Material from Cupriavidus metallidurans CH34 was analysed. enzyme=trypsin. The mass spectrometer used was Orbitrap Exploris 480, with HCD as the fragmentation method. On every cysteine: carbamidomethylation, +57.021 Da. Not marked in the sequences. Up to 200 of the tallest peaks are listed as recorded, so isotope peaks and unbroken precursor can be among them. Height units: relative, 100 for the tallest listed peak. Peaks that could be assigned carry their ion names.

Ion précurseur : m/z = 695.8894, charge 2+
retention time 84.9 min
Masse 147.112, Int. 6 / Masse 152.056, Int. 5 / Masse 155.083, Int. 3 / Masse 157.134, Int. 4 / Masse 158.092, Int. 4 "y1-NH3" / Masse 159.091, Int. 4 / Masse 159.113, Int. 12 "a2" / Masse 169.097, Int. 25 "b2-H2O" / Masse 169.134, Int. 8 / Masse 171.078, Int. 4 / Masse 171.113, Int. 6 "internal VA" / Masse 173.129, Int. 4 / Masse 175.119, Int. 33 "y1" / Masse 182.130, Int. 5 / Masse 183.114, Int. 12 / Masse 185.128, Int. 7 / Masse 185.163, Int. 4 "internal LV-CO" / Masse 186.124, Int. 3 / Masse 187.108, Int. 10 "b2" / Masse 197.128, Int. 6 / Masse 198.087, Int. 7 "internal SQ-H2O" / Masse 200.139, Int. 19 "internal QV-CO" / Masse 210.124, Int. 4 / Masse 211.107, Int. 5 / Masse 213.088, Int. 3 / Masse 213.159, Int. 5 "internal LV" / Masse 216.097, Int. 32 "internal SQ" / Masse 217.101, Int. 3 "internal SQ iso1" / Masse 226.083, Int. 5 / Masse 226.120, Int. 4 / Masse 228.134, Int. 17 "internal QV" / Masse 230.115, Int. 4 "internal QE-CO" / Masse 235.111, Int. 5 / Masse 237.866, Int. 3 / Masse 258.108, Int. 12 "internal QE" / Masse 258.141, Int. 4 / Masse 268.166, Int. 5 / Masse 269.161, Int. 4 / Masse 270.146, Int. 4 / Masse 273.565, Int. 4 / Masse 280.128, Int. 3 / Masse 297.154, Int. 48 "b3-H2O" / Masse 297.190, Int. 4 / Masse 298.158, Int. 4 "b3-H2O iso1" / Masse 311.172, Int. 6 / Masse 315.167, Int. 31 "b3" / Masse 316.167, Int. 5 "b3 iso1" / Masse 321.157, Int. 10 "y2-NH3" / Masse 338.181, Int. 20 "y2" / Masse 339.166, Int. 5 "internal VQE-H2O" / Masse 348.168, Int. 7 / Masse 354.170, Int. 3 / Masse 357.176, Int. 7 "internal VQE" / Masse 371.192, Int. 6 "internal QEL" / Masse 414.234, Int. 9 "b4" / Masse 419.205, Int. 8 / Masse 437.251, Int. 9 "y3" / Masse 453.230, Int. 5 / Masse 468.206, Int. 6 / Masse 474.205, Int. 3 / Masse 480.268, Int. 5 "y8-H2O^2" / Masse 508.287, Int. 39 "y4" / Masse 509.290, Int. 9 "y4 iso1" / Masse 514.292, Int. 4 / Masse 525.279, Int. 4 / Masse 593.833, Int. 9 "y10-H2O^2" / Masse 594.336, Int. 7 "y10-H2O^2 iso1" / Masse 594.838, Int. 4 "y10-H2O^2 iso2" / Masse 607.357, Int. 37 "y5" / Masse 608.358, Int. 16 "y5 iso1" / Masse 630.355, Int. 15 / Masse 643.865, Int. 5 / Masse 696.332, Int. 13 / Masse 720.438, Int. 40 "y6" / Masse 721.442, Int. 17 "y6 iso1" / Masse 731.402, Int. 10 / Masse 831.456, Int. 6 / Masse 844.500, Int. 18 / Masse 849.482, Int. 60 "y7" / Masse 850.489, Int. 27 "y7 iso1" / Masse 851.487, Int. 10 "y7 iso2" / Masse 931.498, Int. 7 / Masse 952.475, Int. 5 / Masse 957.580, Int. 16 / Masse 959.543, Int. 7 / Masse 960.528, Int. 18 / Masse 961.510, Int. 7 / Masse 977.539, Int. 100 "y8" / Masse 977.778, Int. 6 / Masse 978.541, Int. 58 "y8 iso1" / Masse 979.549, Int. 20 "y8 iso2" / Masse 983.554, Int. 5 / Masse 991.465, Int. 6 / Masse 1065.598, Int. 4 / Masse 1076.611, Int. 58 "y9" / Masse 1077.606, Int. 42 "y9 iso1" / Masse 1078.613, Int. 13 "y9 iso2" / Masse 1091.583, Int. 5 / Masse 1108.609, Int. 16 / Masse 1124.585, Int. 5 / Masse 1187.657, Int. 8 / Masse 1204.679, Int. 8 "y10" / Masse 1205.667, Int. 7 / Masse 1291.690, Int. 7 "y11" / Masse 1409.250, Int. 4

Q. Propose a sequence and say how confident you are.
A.
  VSQVQELVAVYR - 99%

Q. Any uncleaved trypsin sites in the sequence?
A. It has none.

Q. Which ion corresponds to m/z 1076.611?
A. m/z 1076.611: y9, the last 9 residues (VQELVAVYR), charge 1+.